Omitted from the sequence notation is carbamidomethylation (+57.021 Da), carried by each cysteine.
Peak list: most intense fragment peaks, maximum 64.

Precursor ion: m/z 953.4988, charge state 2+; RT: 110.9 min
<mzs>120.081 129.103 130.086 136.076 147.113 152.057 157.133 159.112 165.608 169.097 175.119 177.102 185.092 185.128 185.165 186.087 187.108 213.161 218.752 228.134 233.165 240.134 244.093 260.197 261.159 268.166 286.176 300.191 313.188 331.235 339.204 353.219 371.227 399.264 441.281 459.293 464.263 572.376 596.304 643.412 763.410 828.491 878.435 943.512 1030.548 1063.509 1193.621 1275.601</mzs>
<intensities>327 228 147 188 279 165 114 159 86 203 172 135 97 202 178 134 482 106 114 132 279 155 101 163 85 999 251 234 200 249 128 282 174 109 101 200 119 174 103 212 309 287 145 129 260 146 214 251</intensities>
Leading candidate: VSVLANEYSDGQALQALK
How sure: high, 99%
Calculated monoisotopic mass: 1904.9844 Da | Precursor mass error: -0.7 ppm | Matched intensity: 67% | Cleavages seen: 13 of 17 | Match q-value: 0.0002 | From protein: Aldehyde-alcohol dehydrogenase (adhE, B4EXR9) | Location: 663-680 | Taxon: Proteus mirabilis | Order not shown by the fragments: V1-S2, A5-E7, G11-Q12
Peak annotations: {"b3-18": 268.17, "b2": 187.11, "y8": 828.49, "y1": 147.11, "y10": 1030.55, "b3": 286.18, "y3": 331.24, "internal-SVL": 300.19, "y1-18": 129.10, "y11": 1193.62, "y6": 643.41, "b2-18": 169.10, "internal-LA": 185.13, "y4": 459.29, "internal-QAL": 313.19, "Y immonium": 136.08, "internal-VL-28": 185.17, "y5": 572.38, "internal-SVLA": 371.23, "y2": 260.20, "a2": 159.11, "y1-17": 130.09, "internal-AN": 186.09, "y9": 943.51, "internal-LA-28": 157.13, "b4": 399.26, "internal-VL": 213.16, "internal-NE": 244.09, "y4-18": 441.28}

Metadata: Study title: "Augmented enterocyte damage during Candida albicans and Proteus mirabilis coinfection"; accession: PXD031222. Species listed for the study: Candida albicans and Proteus mirabilis HI4320. Experimental condition: strain: HI4320; medium: KBM cell culture medium; treatment: none (unconditioned medium); time: 5 h. Protease used: trypsin. Spectrometer: Q Exactive HF.